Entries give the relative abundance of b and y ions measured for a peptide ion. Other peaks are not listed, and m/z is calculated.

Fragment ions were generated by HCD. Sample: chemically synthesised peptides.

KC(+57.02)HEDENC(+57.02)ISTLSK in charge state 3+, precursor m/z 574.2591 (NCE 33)
147.113[13.00] "y(1)"
213.600[1.00] "b(3)(2+)"
234.145[39.99] "y(2)"
278.121[2.00] "b(4)(2+)"
289.133[3.00] "b(2)"
335.634[20.00] "b(5)(2+)"
347.229[15.00] "y(3)"
400.156[14.00] "b(6)(2+)"
404.715[5.00] "y(7)(2+)"
426.192[8.00] "b(3)"
448.277[15.00] "y(4)"
457.177[28.00] "b(7)(2+)"
535.309[100.00] "y(5)"
537.192[31.01] "b(8)(2+)"
555.234[5.00] "b(4)"
593.734[6.00] "b(9)(2+)"
637.250[3.00] "b(10)(2+)"
648.393[36.01] "y(6)"
670.261[14.00] "b(5)"
687.774[1.00] "b(11)(2+)"
716.822[2.00] "y(12)(2+)"
796.838[1.00] "y(13)(2+)"
799.304[8.00] "b(6)"
808.423[16.00] "y(7)"
913.347[10.00] "b(7)"
922.466[6.00] "y(8)"
1051.509[2.00] "y(9)"
1073.378[6.00] "b(8)"

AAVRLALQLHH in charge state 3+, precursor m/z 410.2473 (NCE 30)
143.081[17.90] "b(2)"
156.077[100.00] "y(1)"
199.629[6.31] "b(4)(2+)"
256.171[8.42] "b(5)(2+)"
291.690[11.58] "b(6)(2+)"
293.136[17.90] "y(2)"
324.185[4.21] "y(5)(2+)"
398.251[11.58] "b(4)"
406.220[21.04] "y(3)"
494.296[7.37] "y(8)(2+)"
511.335[30.52] "b(5)"
534.278[29.47] "y(4)"
543.830[44.19] "y(9)(2+)"
579.349[48.41] "y(10)(2+)"
582.372[76.82] "b(6)"
647.362[5.26] "y(5)"
695.456[22.10] "b(7)"
823.515[7.37] "b(8)"

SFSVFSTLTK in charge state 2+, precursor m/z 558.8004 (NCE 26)
147.113[2.00] "y(1)"
235.108[43.99] "b(2)"
248.160[5.00] "y(2)"
322.140[15.00] "b(3)"
348.700[2.00] "y(6)(2+)"
361.245[3.00] "y(3)"
421.208[2.00] "b(4)"
441.750[2.00] "y(8)(2+)"
462.292[4.00] "y(4)"
515.284[2.00] "y(9)(2+)"
549.324[17.00] "y(5)"
696.393[60.99] "y(6)"
795.461[20.00] "y(7)"
882.493[100.00] "y(8)"

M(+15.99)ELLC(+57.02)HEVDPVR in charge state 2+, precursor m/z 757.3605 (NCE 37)
175.119[18.99] "y(1)"
277.085[20.00] "b(2)"
371.240[100.00] "y(3)"
390.169[22.00] "b(3)"
426.222[5.00] "y(7)(2+)"
486.267[4.00] "y(4)"
503.253[1.00] "b(4)"
506.237[4.00] "y(8)(2+)"
562.779[2.00] "y(9)(2+)"
585.336[7.00] "y(5)"
619.322[2.00] "y(10)(2+)"
714.378[11.00] "y(6)"
851.437[16.00] "y(7)"
1011.468[18.01] "y(8)"
1124.552[10.00] "y(9)"
1143.481[2.00] "b(9)"
1237.636[4.00] "y(10)"

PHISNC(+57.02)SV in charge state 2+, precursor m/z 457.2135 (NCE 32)
118.086[56.98] "y(1)"
205.118[60.01] "y(2)"
218.121[1.00] "b(4)(2+)"
235.119[100.00] "b(2)"
275.143[26.00] "b(5)(2+)"
348.203[28.00] "b(3)"
355.158[12.00] "b(6)(2+)"
365.149[6.00] "y(3)"
435.235[20.00] "b(4)"
549.278[48.00] "b(5)"
709.309[28.00] "b(6)"
796.341[14.00] "b(7)"

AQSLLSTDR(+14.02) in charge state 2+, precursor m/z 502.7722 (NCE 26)
189.135[5.00] "y(1)"
200.103[50.98] "b(2)"
287.135[15.00] "b(3)"
304.162[1.00] "y(2)"
400.219[4.00] "b(4)"
405.209[7.00] "y(3)"
467.254[3.00] "y(8)(2+)"
492.241[46.00] "y(4)"
513.303[2.00] "b(5)"
605.325[45.00] "y(5)"
701.383[1.00] "b(7)"
718.409[21.00] "y(6)"
805.441[100.00] "y(7)"

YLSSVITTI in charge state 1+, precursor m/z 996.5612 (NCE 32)
132.102[2.20] "y(1)"
233.150[25.27] "y(2)"
277.155[100.00] "b(2)"
334.197[12.08] "y(3)"
364.187[49.44] "b(3)"
447.281[3.30] "y(4)"
451.219[21.97] "b(4)"
550.287[64.84] "b(5)"
663.371[13.18] "b(6)"
764.419[4.39] "b(7)"
865.467[2.20] "b(8)"

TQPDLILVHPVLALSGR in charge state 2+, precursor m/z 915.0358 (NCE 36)
175.119[5.00] "y(1)"
230.114[34.01] "b(2)"
232.140[2.00] "y(2)"
319.172[4.00] "y(3)"
406.753[2.00] "y(8)(2+)"
432.257[4.00] "y(4)"
442.193[3.00] "b(4)"
475.283[6.00] "y(9)(2+)"
503.294[7.00] "y(5)"
555.277[7.00] "b(5)"
581.359[4.00] "y(11)(2+)"
616.378[7.00] "y(6)"
637.901[2.00] "y(12)(2+)"
668.361[6.00] "b(6)"
694.443[2.00] "y(13)(2+)"
715.446[5.00] "y(7)"
781.445[3.00] "b(7)"
800.483[5.00] "y(15)(2+)"
812.499[100.00] "y(8)"
949.558[83.01] "y(9)"
1048.626[43.99] "y(10)"
1161.710[54.00] "y(11)"
1274.794[20.00] "y(12)"
1387.878[8.00] "y(13)"
1502.905[3.00] "y(14)"
1599.958[25.00] "y(15)"

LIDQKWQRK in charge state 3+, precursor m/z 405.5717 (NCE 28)
147.113[2.00] "y(1)"
227.175[5.00] "b(2)"
303.214[4.00] "y(2)"
309.180[1.00] "y(4)(2+)"
342.202[1.00] "b(3)"
373.227[9.00] "y(5)(2+)"
431.272[10.00] "y(3)"
437.256[29.00] "y(6)(2+)"
494.770[100.00] "y(7)(2+)"
551.312[60.01] "y(8)(2+)"
617.352[28.00] "y(4)"
745.447[11.00] "y(5)"
873.505[1.00] "y(6)"
988.532[1.00] "y(7)"

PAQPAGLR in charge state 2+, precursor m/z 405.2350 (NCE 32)
169.097[29.00] "b(2)"
175.119[34.01] "y(1)"
257.161[3.00] "y(5)(2+)"
288.203[4.00] "y(2)"
297.156[16.00] "b(3)"
345.224[6.00] "y(3)"
356.709[4.00] "y(7)(2+)"
416.262[10.00] "y(4)"
513.314[100.00] "y(5)"
641.373[21.00] "y(6)"
712.410[36.01] "y(7)"

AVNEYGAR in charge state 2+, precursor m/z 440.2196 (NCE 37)
171.113[26.00] "b(2)"
175.119[45.00] "y(1)"
246.156[6.00] "y(2)"
285.156[4.00] "b(3)"
303.178[48.00] "y(3)"
466.241[60.01] "y(4)"
595.283[21.00] "y(5)"
709.326[100.00] "y(6)"
808.395[4.00] "y(7)"

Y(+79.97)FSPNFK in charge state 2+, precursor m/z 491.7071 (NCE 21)
147.113[4.00] "y(1)"
294.181[4.00] "y(2)"
391.105[40.99] "b(2)"
408.224[3.00] "y(3)"
478.137[16.00] "b(3)"
505.277[41.99] "y(4)"
592.309[100.00] "y(5)"
739.377[6.00] "y(6)"
836.302[3.00] "b(6)"